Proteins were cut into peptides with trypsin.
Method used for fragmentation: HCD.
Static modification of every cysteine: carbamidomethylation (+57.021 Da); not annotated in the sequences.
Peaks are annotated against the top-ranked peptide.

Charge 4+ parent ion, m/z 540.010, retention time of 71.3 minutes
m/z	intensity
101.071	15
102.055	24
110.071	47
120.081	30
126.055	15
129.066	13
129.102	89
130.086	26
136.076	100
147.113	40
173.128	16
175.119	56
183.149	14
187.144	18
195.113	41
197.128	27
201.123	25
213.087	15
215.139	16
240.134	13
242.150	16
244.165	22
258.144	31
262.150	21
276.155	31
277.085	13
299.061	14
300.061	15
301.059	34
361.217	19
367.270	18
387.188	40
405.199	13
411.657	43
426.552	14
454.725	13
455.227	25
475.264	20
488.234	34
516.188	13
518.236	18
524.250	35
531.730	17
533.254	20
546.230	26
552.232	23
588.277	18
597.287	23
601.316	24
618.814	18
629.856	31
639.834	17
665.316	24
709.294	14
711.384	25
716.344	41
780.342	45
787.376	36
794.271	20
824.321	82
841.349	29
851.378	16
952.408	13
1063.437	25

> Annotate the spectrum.
ion	m/z
y1+	147.113
y2+	276.155
y3+	405.199
y4+	552.232
y5+	665.316
y6+	780.342
y7+	851.378
b4+	546.230
b5+	709.294
b6+	824.321
b7+	952.408
b8++	533.254
b9++	597.287
y1-H2O+	129.102
y1-NH3+	130.086
y2-H2O+	258.144
y3-H2O+	387.188
y4-CH4SO+	488.234
y5-CH4SO+	601.316
y7-CH4SO+	787.376
y12-NH3++	716.344
b8-H2O++	524.250
b9-H2O++	588.277
a4+	518.236
imm(Q)	101.071
imm(E)	102.055
imm(Y)	136.076

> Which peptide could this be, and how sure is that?
MREEYDKIQIADLM[Oxidation]EEK
P(correct): 99%